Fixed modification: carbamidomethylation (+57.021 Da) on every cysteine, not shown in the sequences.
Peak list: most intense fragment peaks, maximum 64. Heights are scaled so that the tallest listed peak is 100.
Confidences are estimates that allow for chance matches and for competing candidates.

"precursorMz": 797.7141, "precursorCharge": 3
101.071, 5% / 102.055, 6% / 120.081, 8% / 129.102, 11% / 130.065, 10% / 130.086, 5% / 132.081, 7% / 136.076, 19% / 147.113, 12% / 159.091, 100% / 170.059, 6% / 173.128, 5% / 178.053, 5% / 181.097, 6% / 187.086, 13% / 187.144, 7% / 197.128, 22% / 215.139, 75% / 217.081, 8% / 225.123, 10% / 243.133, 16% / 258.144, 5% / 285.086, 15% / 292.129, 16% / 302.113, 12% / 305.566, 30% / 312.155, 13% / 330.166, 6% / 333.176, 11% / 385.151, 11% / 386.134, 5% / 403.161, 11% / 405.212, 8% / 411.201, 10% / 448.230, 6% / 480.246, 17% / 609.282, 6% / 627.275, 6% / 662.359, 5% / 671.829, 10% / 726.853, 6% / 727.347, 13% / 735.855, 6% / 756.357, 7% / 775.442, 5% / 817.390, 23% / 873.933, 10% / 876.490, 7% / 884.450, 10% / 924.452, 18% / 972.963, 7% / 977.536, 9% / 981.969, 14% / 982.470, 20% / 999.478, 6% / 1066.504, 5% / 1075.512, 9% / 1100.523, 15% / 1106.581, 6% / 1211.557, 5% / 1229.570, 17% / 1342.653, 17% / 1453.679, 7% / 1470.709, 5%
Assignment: ELWDTLYQLETDKFEFGEK
P(correct): 0.90
Modified residues: none | Monoisotopic mass: 2390.1318 Da | From protein: Troponin T, fast skeletal muscle (Tnnt3, Q9QZ47) | Position in protein: 216-234 | Taxon: Mus musculus | Measured neutral mass: 2390.120 Da | Residues the ladder does not order: E1-L2, G17-E18
Labelled peaks: 101.071: Imm-Q | 102.055: a1 | 120.081: Imm-F | 129.102: y1-H2O | 130.086: y1-NH3 | 136.076: Imm-Y | 147.113: y1 | 159.091: Imm-W | 215.139: a2 | 217.081: int DT | 225.123: b2-H2O | 243.133: b2 | 258.144: y2-H2O | 292.129: int YQ | 302.113: int WD | 312.155: int DTL-H2O | 330.166: int DTL | 333.176: y3 | 385.151: int WDT-H2O | 403.161: int WDT | 405.212: int LYQ | 411.201: b3-H2O | 480.246: y4 | 609.282: y5 | 627.275: b5-H2O | 671.829: y11 2+ | 726.853: y12-H2O 2+ | 727.347: y12-NH3 2+ | 735.855: y12 2+ | 756.357: y6 | 817.390: y13 2+ | 873.933: y14 2+ | 884.450: y7 | 924.452: y15 2+ | 972.963: y16-H2O 2+ | 981.969: y16 2+ | 982.470: y16 2+ isotope | 999.478: y8 | 1066.504: y17-NH3 2+ | 1100.523: y9 | 1211.557: y10-H2O | 1229.570: y10 | 1342.653: y11 | 1453.679: y12-NH3 | 1470.709: y12

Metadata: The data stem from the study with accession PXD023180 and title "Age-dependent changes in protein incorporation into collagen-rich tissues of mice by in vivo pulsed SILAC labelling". Organism of origin: Mus musculus. Experimental condition: treatment: pulsed SILAC heavy lysine diet. The proteins underwent trypsin digestion. MS2 fragmentation method: HCD.